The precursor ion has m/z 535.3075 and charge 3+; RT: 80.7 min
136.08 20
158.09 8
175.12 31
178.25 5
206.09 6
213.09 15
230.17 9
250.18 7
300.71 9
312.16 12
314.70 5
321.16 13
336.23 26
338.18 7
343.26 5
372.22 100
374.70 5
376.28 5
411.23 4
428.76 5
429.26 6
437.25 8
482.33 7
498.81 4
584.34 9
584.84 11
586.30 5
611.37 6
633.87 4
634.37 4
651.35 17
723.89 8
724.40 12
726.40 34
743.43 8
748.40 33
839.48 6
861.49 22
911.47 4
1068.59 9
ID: (tmt)-IREDLPDVVYR
Posterior probability: 0.99
Mods: a TMT 6/10/11-plex tag on the N-terminus
Precursor error: +4.6 ppm
Explained intensity: 84%
Bonds covered: 10 of 10
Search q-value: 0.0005
Protein's organism: Desulfitobacterium hafniense
Neutral mass: 1602.901 Da
Peptide ends: one end was not made by the enzyme
Order taken from the database: none
What each peak is: Y immonium = 136.08, y1-NH3 = 158.09, y1 = 175.12, internal PD = 213.09, intact tag = 230.17, b2 2+ = 250.18, internal PDV = 312.16, b3 2+ = 314.70, y2-NH3 = 321.16, y2 = 338.18, b1 = 343.26, b4 2+ = 372.22, y6 2+ = 374.70, internal PDVV = 411.23, b5 2+ = 428.76, b5 2+ iso1 = 429.26, y3 = 437.25, b2-NH3 = 482.33, b8 2+ = 584.34, b8 2+ iso1 = 584.84, b3-NH3 = 611.37, b9 2+ = 633.87, b9 2+ iso1 = 634.37, y5 = 651.35, b4-NH3 = 726.40, b4 = 743.43, y6 = 748.40, b5-NH3 = 839.48, y7 = 861.49, b7 = 1068.59

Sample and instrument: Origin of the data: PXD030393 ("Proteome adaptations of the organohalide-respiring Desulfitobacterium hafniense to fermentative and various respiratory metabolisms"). Source species: Desulfitobacterium hafniense DCB-2. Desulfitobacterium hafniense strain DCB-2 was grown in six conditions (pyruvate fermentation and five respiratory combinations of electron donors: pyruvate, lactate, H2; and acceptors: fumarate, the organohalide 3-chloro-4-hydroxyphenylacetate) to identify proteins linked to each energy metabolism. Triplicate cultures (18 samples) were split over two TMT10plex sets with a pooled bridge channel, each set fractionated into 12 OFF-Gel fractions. Recorded for this sample: strain: DCB-2; material: cells; extract: OFF-Gel peptide fraction; fraction: 02. Digestion protease: trypsin. The spectra come from Orbitrap Fusion Lumos, and fragmentation was by HCD.